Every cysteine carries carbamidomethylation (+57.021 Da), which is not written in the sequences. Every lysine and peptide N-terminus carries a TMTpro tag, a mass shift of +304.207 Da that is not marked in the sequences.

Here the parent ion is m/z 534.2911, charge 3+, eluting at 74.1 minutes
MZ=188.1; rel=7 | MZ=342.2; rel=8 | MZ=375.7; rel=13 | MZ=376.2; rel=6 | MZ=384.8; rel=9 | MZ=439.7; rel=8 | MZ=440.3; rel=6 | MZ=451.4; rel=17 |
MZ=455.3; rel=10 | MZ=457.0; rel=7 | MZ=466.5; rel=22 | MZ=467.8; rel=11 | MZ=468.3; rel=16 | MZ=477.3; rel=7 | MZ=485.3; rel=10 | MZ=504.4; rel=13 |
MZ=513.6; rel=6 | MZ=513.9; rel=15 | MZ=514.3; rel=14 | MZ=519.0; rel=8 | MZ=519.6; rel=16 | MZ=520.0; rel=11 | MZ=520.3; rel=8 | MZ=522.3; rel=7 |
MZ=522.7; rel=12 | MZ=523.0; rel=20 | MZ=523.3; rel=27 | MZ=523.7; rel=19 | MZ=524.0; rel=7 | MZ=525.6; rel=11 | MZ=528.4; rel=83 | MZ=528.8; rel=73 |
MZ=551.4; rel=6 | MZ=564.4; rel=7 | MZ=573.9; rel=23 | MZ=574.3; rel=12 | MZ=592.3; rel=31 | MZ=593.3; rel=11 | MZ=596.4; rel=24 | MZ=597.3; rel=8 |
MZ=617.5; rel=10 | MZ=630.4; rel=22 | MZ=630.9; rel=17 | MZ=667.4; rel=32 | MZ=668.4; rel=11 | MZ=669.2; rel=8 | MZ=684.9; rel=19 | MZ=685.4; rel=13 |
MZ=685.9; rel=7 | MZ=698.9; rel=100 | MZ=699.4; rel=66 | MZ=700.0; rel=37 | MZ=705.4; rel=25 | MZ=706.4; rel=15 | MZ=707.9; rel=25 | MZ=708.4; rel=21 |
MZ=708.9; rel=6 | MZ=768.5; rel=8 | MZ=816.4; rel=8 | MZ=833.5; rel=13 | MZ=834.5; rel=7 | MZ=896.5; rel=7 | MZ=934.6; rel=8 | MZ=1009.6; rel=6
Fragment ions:
698.9,b9++
528.4,prec-H2O+++
667.4,b3
592.3,y4
705.4,y5
596.4,b2
573.9,b7++
630.4,b8++
468.3,b1
706.4,y5 iso1
833.5,y6
593.3,y4 iso1
467.8,y7++
668.4,b3 iso1
455.3,y3
342.2,y2
439.7,b5-H2O++
934.6,y7
597.3,b2 iso1
768.5,b4
834.5,y6 iso1
896.5,b5
1009.6,b6
Sequence: YQATQLHLHW
Reliability: 99%
Molecular formula: C69[13C]7H110N18[15N]2O18
Calculated monoisotopic mass: 1599.8483 Da
Error: +2.0 ppm
Intensity explained: 44%
Precursor neutral mass: 1599.851 Da
Specificity: one end was not made by the enzyme
Order not shown by the fragments: none

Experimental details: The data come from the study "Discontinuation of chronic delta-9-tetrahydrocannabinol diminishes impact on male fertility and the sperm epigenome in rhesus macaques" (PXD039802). Sample: Macaca mulatta. The peptides result from digestion with trypsin. Analysis was carried out on Orbitrap Fusion. MS2 resolution: low (0.5 m/z tolerance).